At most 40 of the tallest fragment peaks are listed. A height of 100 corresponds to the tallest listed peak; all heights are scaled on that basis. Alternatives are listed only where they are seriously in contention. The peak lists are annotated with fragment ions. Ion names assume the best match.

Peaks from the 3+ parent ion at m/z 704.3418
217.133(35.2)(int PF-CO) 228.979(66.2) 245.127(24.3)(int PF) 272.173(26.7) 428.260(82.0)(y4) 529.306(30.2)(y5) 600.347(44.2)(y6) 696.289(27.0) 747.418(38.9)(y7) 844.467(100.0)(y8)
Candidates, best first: {"VGESVSDFFQGNPFATPVGR": "90%"}
Modifications: none | Formula: C95H139N25O30 | Monoisotopic mass: 2110.0120 Da | Precursor error: -4.0 ppm | Protein: TOM1-like protein 2 (tmyb-1, Q95QX5) | Protein's organism: Caenorhabditis elegans | Observed mass: 2110.004 Da | Order taken from the database: V1-N12, P17-R20

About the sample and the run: Sample species: Caenorhabditis elegans. Experimental condition: material: whole animals, neuronal proteins labelled by TurboID; genotype: pan-neuronal pkc-1(A160E) gain of function; pan-neuronal TurboID; time: young adult; extract: streptavidin-enriched proteins, total peptides. The peptides result from digestion with trypsin. For these measurements the instrument was Q Exactive HF and fragmentation was done by HCD.